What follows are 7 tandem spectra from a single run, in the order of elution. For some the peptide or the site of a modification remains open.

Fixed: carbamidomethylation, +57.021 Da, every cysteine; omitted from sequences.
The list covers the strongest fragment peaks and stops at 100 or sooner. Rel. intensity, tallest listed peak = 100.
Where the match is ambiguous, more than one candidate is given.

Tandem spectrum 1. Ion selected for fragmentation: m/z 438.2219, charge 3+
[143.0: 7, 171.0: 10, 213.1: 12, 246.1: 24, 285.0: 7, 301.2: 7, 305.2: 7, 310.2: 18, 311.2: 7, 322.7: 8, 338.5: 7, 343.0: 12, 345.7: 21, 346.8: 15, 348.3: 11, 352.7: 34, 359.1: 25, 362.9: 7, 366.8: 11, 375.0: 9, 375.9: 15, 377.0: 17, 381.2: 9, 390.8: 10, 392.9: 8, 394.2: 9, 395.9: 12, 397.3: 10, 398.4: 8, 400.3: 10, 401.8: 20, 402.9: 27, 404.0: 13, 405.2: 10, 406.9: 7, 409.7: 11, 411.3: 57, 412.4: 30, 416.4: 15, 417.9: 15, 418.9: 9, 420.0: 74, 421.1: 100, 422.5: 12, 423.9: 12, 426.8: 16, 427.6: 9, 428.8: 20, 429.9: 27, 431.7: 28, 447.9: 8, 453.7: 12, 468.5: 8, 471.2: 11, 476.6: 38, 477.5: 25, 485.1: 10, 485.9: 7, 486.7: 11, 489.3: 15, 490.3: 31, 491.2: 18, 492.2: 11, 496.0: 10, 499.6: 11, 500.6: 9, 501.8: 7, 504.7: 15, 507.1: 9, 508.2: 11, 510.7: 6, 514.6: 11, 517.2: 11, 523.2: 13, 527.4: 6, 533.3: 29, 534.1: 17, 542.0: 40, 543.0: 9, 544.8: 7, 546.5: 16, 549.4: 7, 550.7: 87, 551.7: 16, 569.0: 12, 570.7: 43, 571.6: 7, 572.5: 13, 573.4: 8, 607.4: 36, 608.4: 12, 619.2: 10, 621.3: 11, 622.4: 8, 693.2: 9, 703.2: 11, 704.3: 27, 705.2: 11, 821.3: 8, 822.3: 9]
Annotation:
476.6 b10++
490.3 y4
401.8 y7++
Potential peptides:
* SPSAPAPSKEGER	35%
* another sequence or form	65%
Observed mass: 1311.644 Da

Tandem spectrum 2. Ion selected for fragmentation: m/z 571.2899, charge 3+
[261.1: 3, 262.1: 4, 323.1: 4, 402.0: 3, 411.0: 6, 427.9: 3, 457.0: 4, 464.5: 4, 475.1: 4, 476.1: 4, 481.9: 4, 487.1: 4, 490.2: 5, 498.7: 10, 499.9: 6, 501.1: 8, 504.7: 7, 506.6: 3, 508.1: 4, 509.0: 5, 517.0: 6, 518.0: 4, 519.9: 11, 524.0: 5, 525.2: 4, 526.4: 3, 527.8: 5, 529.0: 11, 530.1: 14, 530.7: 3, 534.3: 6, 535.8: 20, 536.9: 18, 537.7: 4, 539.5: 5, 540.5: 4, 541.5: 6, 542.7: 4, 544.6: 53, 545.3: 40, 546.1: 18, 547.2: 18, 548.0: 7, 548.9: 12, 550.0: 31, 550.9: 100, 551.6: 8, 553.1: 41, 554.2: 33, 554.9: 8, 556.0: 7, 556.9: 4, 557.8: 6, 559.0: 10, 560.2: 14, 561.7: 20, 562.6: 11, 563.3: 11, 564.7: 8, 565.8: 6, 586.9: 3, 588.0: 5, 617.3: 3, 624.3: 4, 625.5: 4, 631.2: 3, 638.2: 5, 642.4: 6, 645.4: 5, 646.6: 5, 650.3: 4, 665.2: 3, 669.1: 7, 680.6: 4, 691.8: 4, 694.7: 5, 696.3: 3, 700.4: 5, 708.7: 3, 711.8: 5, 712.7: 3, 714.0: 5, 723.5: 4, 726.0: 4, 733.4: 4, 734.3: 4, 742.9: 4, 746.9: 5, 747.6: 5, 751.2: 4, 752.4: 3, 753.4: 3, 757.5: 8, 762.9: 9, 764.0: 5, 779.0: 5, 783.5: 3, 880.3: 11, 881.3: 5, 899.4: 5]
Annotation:
498.7 b12++
490.2 y4
262.1 y2
Potential peptides:
* SGPASGPSVPTGRAMPSR	90%
Precursor error: +0.4 ppm | Observed mass: 1710.848 Da

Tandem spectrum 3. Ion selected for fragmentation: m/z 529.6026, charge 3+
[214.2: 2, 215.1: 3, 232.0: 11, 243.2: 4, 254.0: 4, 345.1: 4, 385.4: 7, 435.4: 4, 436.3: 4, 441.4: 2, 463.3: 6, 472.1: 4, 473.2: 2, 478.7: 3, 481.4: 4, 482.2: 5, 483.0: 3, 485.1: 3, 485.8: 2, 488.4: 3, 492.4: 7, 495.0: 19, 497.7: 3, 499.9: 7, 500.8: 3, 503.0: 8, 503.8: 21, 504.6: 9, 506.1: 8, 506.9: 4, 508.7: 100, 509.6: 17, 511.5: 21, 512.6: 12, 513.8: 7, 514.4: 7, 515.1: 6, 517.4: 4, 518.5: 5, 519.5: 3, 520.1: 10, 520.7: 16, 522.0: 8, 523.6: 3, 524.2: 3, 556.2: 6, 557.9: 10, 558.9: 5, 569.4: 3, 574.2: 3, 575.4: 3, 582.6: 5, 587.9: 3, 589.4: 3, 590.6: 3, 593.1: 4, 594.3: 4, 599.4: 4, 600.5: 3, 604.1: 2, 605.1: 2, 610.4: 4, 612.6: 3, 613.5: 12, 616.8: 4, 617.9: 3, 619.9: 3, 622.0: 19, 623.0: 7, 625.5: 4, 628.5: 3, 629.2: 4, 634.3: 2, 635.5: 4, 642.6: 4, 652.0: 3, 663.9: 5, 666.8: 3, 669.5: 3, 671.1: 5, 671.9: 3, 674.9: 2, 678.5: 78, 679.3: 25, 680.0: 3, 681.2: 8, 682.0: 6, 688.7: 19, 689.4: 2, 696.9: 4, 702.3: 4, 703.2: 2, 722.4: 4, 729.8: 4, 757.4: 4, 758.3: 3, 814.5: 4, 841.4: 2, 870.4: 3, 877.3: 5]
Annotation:
678.5 y11++ or b11++
622.0 y10++ or b10++
232.0 y2 or b2
557.9 y9++
482.2 y4
Potential peptides:
* ACLQMTITWHLGR	99%
Precursor error: +0.1 ppm | Observed mass: 1585.786 Da

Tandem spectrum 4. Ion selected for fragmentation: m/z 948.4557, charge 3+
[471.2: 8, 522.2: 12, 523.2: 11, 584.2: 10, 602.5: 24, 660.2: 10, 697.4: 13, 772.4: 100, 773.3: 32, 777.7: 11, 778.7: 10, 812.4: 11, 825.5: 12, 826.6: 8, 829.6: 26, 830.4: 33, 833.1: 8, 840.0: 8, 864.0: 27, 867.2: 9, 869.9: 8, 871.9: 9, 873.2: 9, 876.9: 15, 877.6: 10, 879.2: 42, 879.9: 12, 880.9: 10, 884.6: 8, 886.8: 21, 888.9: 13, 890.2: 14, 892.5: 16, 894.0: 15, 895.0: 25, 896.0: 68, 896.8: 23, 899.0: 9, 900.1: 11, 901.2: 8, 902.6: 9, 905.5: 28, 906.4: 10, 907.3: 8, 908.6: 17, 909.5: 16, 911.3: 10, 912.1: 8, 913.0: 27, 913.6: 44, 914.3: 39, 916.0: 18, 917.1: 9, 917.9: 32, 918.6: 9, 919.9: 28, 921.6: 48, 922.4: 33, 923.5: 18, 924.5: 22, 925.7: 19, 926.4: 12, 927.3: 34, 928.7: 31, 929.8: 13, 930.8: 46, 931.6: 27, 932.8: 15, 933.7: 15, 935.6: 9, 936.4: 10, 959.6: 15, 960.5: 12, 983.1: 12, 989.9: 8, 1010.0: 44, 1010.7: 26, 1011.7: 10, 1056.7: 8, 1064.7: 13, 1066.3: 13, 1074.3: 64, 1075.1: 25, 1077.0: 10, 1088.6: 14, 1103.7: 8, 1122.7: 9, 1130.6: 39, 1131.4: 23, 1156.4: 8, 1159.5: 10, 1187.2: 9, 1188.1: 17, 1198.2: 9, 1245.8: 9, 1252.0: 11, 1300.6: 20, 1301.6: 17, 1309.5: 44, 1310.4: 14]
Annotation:
772.4 y13++
1074.3 y18++
1309.5 y22++
1010.0 y17++
879.2 y15++
1130.6 y19++
1300.6 b11 or y11-H2O
959.6 y16++
697.4 b6
825.5 b7
926.4 b8
1187.2 y20++
826.6 b7 13C
471.2 b4
989.9 b17-H2O++
Potential peptides:
* ILDELLQTCVDPQDCPVCEVAGRR	99%
Precursor error: +1.4 ppm | Observed mass: 2842.345 Da

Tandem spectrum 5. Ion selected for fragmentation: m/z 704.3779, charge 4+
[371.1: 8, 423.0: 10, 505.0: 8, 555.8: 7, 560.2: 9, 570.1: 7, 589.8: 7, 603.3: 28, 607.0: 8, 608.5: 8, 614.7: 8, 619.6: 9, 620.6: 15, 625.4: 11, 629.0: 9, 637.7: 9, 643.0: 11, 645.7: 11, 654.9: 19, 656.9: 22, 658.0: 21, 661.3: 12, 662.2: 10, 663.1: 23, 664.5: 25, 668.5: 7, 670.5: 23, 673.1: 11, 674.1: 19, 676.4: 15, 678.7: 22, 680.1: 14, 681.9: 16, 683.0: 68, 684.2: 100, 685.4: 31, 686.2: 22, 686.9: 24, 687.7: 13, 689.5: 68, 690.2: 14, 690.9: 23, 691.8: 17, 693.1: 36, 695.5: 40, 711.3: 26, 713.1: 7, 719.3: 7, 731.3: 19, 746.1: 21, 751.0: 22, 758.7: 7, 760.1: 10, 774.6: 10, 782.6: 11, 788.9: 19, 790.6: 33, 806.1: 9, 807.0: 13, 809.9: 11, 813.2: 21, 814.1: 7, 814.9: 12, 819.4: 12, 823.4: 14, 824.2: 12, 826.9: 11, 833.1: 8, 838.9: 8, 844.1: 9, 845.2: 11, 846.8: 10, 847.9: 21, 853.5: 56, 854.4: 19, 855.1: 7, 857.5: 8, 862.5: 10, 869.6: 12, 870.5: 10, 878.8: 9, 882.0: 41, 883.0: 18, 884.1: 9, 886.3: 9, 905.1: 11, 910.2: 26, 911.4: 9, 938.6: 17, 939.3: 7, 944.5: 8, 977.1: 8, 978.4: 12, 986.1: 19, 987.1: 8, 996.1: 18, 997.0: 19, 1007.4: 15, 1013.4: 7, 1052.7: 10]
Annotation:
689.5 y11++
853.5 y14++
603.3 y5
711.3 b8
910.2 y15++
663.1 b14++
731.3 y6
986.1 b19++
996.1 y17++
938.6 y16++
1007.4 y8
1052.7 y18++
371.1 b4
719.3 b15++
589.8 b13-H2O++
Potential peptides:
* LGSLSPGVLDGLSQLQELYLQNNDLK	99%
Precursor error: +0.5 ppm | Observed mass: 2813.482 Da

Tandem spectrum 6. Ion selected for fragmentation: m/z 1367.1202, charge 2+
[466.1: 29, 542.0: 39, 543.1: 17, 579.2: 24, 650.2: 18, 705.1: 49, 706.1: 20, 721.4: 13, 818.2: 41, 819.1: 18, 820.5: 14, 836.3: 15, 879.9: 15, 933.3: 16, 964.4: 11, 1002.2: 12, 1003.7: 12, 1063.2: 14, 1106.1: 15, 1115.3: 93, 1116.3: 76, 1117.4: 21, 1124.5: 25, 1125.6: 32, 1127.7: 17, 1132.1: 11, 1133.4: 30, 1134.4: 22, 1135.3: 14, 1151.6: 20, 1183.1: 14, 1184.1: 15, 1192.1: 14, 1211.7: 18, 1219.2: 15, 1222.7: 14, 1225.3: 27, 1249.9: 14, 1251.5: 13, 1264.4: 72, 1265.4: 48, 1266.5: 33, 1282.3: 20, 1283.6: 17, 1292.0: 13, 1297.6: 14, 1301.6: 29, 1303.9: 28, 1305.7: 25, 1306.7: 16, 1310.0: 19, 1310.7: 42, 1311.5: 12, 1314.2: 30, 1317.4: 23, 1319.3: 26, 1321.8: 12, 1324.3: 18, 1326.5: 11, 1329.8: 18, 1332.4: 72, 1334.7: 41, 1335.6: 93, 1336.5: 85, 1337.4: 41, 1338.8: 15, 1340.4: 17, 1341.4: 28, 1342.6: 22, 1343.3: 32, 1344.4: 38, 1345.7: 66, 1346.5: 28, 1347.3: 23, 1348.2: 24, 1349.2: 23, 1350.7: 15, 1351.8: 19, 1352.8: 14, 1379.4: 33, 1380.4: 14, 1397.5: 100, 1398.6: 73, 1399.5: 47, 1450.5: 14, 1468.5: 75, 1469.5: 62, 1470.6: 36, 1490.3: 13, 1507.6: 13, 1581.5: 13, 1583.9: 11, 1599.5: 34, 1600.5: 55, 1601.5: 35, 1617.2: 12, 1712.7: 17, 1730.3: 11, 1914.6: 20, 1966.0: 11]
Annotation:
1397.5 y13
1468.5 y14
1398.6 y13 13C
1469.5 y14 13C
1599.5 y15
466.1 y4
1225.3 y11
1124.5 y10
579.2 y5
1134.4 b10
1282.3 y12
650.2 y6
1712.7 y16
836.3 y8
1135.3 b10 13C
1450.5 y14-H2O
721.4 y7
964.4 y9
Potential peptides:
* AGW[Oxidation]NAYIDNLMADGTCQDAAIVGYK	80%
* AGWNAYIDNLM[Oxidation]ADGTCQDAAIVGYK	15%
Observed mass: 2732.226 Da

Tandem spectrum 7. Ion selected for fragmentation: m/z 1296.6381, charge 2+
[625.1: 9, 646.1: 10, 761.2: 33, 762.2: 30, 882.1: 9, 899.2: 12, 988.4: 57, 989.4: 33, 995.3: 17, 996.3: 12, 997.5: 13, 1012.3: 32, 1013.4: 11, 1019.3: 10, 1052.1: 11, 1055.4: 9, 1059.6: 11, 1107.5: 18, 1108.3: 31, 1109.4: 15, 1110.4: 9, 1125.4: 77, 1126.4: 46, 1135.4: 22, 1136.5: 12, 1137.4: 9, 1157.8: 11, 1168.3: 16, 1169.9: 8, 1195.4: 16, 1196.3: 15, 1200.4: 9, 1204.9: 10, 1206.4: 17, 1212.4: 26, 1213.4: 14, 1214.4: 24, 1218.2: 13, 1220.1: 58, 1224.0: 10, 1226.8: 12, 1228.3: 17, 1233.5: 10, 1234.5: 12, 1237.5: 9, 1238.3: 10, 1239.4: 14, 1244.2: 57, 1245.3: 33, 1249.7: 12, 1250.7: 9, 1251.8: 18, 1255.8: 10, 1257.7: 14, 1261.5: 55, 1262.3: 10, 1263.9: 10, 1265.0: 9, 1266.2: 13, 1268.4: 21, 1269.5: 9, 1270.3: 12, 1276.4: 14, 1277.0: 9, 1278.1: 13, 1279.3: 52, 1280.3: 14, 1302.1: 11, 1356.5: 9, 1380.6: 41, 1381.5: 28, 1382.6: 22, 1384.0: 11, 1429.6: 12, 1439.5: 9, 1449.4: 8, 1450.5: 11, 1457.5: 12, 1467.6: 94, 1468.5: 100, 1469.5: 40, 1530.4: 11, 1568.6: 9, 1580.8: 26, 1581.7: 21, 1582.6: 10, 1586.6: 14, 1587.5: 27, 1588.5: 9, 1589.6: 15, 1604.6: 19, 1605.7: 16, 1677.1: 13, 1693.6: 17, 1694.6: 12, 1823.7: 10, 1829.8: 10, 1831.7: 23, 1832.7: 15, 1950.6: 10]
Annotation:
1468.5 y13 13C
1467.6 y13
1125.4 b10
988.4 y8
1126.4 b10 13C
1380.6 y12
989.4 y8 13C
761.2 y6
1012.3 b9
1108.3 b10-NH3
1381.5 y12 13C
1580.8 y14
1212.4 b11
1831.7 b17
1135.4 y9
1581.7 y14 13C
1604.6 b15
1693.6 y15
995.3 b9-NH3
1605.7 b15 13C
1195.4 b11-NH3
1196.3 b11-NH3 13C
1109.4 b10-NH3 13C
1832.7 b17 13C
1586.6 b15-H2O
1213.4 b11 13C
899.2 b8
996.3 b9-NH3 13C
1694.6 y15 13C
1136.5 y9 13C
1429.6 a14
1013.4 b9 13C
646.1 y5
882.1 b8-NH3
1356.5 b13
1439.5 b14-H2O
625.1 b6-NH3
Potential peptides:
* DLNDLAQELISSGTFNIDQIEEK	99%
Precursor error: +0.5 ppm | Observed mass: 2591.262 Da

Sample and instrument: The digestion used trypsin. The fragmentation method was CID. MS2 resolution: low (0.5 m/z tolerance).